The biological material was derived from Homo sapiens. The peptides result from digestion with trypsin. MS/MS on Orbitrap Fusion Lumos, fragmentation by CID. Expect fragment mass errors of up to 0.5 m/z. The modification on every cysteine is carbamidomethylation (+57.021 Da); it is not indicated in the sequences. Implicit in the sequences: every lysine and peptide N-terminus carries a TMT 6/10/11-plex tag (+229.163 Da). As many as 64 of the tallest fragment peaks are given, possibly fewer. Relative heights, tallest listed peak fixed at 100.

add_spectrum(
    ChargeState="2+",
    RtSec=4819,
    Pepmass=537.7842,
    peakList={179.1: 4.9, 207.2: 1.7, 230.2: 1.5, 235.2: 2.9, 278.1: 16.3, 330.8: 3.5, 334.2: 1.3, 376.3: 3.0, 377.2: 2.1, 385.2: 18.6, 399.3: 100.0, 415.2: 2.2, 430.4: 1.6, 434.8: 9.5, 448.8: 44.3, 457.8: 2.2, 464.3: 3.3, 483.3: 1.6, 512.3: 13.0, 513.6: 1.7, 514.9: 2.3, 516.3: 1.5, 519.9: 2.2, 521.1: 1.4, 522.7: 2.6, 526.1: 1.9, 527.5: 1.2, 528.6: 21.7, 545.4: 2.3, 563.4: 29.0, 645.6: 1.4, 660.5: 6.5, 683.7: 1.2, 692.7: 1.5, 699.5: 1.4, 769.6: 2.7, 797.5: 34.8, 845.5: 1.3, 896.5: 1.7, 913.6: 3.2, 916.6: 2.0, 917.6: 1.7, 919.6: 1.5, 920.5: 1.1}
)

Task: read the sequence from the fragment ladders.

The uncharged mass of the precursor at m/z 537.7842 (2+) is 1073.554 Da.

For the y series, read from the C-terminus and start from water plus a proton (19.018):
y1 179.1: +160.1 = C(+57.02)
y2 278.1: +99.0 = V
y3 415.2: +137.1 = H
y4 512.3: +97.1 = P
Subtract the last y ion from the whole peptide (MH+): 562.3 = a mass that would fit F + W, or M(+15.99) + W, after taking off the terminal +229.16

Take a proton (1.007) as the start and read the b series from the N-terminus:
b2 464.3: +463.3 = a mass that would fit A + Y, or F + S, or H + P, or M(+15.99) + S, after taking off the terminal +229.16
b3 563.4: +99.1 = V
b4 660.5: +97.1 = P
b5 797.5: +137.0 = H
b6 896.5: +99.0 = V
From the last b ion to the whole peptide (MH+, less water): 160.1 = C(+57.02)

Putting the steps together: <463.3>VPHVC. This is not a full sequence.

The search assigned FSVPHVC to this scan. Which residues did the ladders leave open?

- [+229.1629]-FS: calculated 463.263, observed 463.3
The whole peptide comes to 1073.553 Da, against 1073.554 measured.

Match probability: 0.99
Fragment matches: 179.1 y1 +C; 278.1 y2 +V; 415.2 y3 +H; 512.3 y4 +P; 464.3 b2 +FS; 563.4 b3 +V; 660.5 b4 +P; 797.5 b5 +H; 399.3 b5++; 896.5 b6 +V; 448.8 b6++; 545.4 b3-H2O; 769.6 a5; 528.6 p-H2O++